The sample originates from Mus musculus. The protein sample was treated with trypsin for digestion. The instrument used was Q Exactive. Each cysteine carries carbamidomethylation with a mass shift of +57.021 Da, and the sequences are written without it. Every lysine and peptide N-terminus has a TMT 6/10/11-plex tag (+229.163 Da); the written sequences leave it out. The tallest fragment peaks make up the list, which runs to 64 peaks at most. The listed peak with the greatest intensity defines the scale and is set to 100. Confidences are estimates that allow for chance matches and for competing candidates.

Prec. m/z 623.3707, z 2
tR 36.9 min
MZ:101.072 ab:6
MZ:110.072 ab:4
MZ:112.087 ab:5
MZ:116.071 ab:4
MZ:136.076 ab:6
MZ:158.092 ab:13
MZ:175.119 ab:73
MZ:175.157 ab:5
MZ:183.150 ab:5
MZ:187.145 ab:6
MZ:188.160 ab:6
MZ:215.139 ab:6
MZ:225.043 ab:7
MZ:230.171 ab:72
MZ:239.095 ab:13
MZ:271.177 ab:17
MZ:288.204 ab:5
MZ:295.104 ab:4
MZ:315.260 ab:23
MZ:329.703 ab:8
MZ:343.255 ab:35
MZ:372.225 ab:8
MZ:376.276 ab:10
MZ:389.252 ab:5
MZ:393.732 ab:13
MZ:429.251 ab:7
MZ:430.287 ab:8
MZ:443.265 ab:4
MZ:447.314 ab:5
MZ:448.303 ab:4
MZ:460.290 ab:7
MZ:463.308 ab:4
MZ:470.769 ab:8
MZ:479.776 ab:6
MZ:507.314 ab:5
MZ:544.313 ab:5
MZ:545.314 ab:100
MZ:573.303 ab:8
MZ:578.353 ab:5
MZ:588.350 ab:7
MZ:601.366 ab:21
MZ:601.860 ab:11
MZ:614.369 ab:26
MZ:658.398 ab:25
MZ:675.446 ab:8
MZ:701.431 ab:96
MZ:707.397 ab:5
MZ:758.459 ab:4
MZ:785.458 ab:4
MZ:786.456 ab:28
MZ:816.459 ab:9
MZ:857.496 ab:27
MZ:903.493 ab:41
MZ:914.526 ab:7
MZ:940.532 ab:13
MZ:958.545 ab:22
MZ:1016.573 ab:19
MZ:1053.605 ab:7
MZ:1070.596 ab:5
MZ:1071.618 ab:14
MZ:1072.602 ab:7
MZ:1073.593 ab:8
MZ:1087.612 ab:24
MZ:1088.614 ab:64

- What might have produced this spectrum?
  LSDLQATLR
How sure: 99%

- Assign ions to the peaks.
  545.314 → b3
701.431 → y6
175.119 → y1
230.171 → cleaved tag
903.493 → y8
343.255 → b1
786.456 → b5
857.496 → b6
614.369 → p-H2O 2+
658.398 → b4
315.260 → a1
958.545 → b7
271.177 → y2-NH3
1071.618 → b8
940.532 → b7-H2O
158.092 → y1-NH3
816.459 → y7
430.287 → b2
372.225 → y3-NH3
460.290 → y4
588.350 → y5
215.139 → internal TL
187.145 → internal TL-CO
101.072 → imm(Q)
112.087 → imm(R-NH3)
288.204 → y2
389.252 → y3
443.265 → y4-NH3
758.459 → a5

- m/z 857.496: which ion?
  The signal at m/z 857.496 corresponds to b6, namely the first 6 residues (LSDLQA), charge 1+.

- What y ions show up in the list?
  y1, y2, y3, y4, y5, y6, y7 and y8.